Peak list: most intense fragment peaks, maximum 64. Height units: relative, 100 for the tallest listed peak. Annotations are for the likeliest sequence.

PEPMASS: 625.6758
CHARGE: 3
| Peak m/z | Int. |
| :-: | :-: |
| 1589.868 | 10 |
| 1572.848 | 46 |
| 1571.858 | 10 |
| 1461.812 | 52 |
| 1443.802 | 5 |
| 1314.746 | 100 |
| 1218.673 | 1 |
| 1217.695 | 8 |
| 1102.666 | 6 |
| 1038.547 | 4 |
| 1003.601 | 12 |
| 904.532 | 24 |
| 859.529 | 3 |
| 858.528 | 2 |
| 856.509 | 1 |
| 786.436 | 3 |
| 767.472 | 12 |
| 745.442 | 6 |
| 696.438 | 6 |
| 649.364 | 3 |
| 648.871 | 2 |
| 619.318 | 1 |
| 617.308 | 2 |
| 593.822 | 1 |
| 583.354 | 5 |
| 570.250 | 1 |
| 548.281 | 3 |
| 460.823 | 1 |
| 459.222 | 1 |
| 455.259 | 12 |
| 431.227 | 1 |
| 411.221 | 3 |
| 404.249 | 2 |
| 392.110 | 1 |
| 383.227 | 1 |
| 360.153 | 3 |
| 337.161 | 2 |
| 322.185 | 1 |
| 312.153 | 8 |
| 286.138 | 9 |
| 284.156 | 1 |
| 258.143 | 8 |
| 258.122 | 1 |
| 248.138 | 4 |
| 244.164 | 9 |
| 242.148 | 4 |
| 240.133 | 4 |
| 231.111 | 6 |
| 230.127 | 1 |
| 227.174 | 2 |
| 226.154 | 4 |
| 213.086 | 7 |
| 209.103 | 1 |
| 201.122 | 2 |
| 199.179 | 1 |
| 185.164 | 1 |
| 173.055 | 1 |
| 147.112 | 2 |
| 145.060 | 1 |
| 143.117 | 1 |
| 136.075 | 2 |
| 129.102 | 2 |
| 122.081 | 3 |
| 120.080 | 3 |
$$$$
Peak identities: y(1) +K 147.112, y(2) +P 244.164, y(4) +PN 455.259, y(5) +K 583.354, y(6) +L 696.438, y(7) +A 767.472, y(8) +H 904.532, y(9) +V 1003.601, y(10) +V 1102.666, y(11) +D 1217.695, y(12) +P 1314.746, y(13) +F 1461.812, y(14) +Q 1589.868, b(2) +DG 173.055, b(3) +I 286.138, y(1)-H2O 129.102, y(2)-H2O 226.154, y(12)-H2O 2+ 648.871, y(12)-NH3 2+ 649.364, y(13)-H2O 1443.802, y(14)-H2O 1571.858, y(14)-NH3 1572.848, y(14)-H2O 2+ 786.436, a(2) 145.060, a(3) 258.143, internal HA 209.103, internal PD 213.086, internal IQ 242.148, internal PDV 312.153, internal HAL 322.185, internal FPD 360.153, internal PDVV 411.221, internal FPDV 459.222, internal PDVVH 548.281, internal PDVVHA 619.318, F immonium 120.080
Candidate: DGIQFPDVVHALKPNPK
Estimated probability: 0.99
Other contenders: none
Mods: none
Precursor mass error: +0.3 ppm
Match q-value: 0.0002
Stretches of unproven order: D1-G2, P14-N15

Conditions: Derived from Arabidopsis thaliana. Experimental condition: strain: Col-0; extract: anti-YFP co-immunoprecipitate. For digestion, trypsin was used. Note that the instrument was Q Exactive. The peak lists were processed by MaxQuant, which moves fragments of known charge to their 1+ m/z.